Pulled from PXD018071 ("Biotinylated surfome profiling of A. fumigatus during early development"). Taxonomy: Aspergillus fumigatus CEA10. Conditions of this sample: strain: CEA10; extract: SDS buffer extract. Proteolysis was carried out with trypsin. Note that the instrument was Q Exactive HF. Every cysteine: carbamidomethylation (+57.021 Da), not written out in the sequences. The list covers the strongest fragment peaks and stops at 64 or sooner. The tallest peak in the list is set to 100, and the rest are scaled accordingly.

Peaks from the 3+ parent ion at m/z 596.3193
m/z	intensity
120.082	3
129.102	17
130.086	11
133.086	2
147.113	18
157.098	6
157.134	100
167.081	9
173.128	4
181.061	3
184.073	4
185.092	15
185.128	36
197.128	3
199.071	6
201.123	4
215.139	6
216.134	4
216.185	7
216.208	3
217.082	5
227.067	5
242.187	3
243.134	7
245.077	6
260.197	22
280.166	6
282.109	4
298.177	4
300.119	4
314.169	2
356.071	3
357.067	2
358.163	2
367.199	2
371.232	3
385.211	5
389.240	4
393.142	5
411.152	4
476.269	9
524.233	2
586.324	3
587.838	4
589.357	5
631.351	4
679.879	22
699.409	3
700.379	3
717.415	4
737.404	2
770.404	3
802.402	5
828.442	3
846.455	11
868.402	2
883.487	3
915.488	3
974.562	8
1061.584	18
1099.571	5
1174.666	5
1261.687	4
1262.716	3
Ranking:
- ALEDPSLSKEQLSEIK (0.99)
Precursor mass error: +0.0 ppm | Backbone bonds with an ion: 14 of 15 | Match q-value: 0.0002 | Source protein: Acetyl-CoA carboxylase (CUT6, A0A9P8NP38) | Protein's organism: Aspergillus fumigatus | Observed mass: 1785.936 Da | Order taken from the database: A1-L2
Peak identities:
120.082	3	?
129.102	17	y1-18
130.086	11	y1-17
133.086	2	?
147.113	18	y1
157.098	6	int(PS-28)
157.134	100	a2
167.081	9	int(PS-18)
173.128	4	int(SL-28)
181.061	3	?
184.073	4	?
185.092	15	int(PS)
185.128	36	b2
197.128	3	?
199.071	6	int(SE-18)
201.123	4	int(SL)
215.139	6	int(LE-28)
216.134	4	int(SK)
216.185	7	?
216.208	3	?
217.082	5	int(SE)
227.067	5	int(ED-18)
242.187	3	y2-18
243.134	7	int(LE)
245.077	6	int(ED)
260.197	22	y2
280.166	6	int(PSL-18)
282.109	4	int(DPS-18)
298.177	4	int(PSL)
300.119	4	int(DPS)
314.169	2	b3
356.071	3	?
357.067	2	?
358.163	2	int(LED)
367.199	2	?
371.232	3	y3-18
385.211	5	int(PSLS)
389.240	4	y3
393.142	5	?
411.152	4	?
476.269	9	y4
524.233	2	?
586.324	3	?
587.838	4	y10(2+)
589.357	5	y5
631.351	4	y11(2+)
679.879	22	y12(2+)
699.409	3	y6-18
700.379	3	y6-17
717.415	4	y6
737.404	2	?
770.404	3	?
802.402	5	?
828.442	3	y7-18
846.455	11	y7
868.402	2	?
883.487	3	?
915.488	3	?
974.562	8	y8
1061.584	18	y9
1099.571	5	?
1174.666	5	y10
1261.687	4	y11
1262.716	3	?